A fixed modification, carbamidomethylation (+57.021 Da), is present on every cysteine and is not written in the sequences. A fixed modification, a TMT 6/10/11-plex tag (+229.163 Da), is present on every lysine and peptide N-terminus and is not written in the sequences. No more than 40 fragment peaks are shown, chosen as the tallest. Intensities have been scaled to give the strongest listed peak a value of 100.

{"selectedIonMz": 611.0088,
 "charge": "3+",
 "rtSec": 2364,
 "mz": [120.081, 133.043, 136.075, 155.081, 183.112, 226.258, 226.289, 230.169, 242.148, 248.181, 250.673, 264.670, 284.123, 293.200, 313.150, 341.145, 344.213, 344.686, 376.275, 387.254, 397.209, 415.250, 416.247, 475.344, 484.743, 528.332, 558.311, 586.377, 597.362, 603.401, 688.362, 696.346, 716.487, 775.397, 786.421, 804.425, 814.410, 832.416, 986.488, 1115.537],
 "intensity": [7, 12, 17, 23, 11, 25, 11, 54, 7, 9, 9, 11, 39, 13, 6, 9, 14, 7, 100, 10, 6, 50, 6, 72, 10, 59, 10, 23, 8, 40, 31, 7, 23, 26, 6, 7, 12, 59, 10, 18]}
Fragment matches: y1 at 376.275; y2 at 475.344; y3 at 603.401; y4 at 716.487; b1 at 344.213; b2 at 415.250; b3 at 528.332; b4 at 688.362; b5 at 775.397; b6 at 832.416; b8 at 986.488; b9 at 1115.537; y3-17 at 586.377; b6-18 at 814.410; a2 at 387.254; a6 at 804.425; int(GP) at 155.081; int(LQ) at 242.148; int(PGE) at 284.123; int(GPGE) at 341.145; int(PGEL) at 397.209; C(cam) immonium at 133.043; cleaved tag at 230.169
Sequence: NAICSGPGELQVK (99%)
Elemental formula: C73[13C]8H137N19[15N]2O24S; Calculated mass: 1830.0075 Da; Matched intensity: 80%; Backbone bonds with an ion: 11 of 12; Taxon: Homo sapiens; Precursor neutral mass: 1830.005 Da; Residues whose order the peaks leave open: P7-G8

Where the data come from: The biological material was derived from Homo sapiens. The sample: strain: SaOS-2; material: osteosarcoma cells; tmt mix: MST4 overexpression and empty vector control, three replicates each. Enzymatic digestion was performed using trypsin. MS/MS on Orbitrap Fusion, fragmentation by HCD.